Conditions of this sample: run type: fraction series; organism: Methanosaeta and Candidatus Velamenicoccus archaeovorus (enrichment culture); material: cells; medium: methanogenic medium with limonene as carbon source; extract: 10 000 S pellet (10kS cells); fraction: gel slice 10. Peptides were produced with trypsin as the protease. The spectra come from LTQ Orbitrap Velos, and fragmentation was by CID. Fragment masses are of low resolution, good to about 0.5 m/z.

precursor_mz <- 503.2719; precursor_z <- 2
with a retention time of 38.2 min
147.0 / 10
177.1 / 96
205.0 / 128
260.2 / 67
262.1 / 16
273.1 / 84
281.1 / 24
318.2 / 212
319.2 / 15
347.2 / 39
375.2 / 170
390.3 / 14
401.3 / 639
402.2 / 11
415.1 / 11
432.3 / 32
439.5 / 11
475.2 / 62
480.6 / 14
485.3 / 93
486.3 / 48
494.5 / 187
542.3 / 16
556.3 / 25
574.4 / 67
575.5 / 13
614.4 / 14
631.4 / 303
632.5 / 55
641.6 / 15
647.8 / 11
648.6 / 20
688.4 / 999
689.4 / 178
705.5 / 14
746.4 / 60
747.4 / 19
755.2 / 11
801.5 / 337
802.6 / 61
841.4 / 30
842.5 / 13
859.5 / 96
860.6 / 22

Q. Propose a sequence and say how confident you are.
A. GFLGGAQDLK
Certainty: high

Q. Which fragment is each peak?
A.
  177.1 a2
  205.0 b2
  260.2 y2
  318.2 b3
  347.2 a4
  375.2 y3 or b4
  401.3 y8^2+
  432.3 b5
  485.3 y4-H2O or b6-H2O
  494.5 precursor-H2O^2+
  556.3 y5-H2O
  574.4 y5
  575.5 y5 isotope
  631.4 y6
  632.5 y6 isotope
  688.4 y7
  689.4 y7 isotope
  746.4 b8
  747.4 b8 isotope
  801.5 y8
  802.6 y8 isotope
  841.4 b9-H2O
  859.5 b9
  860.6 b9 isotope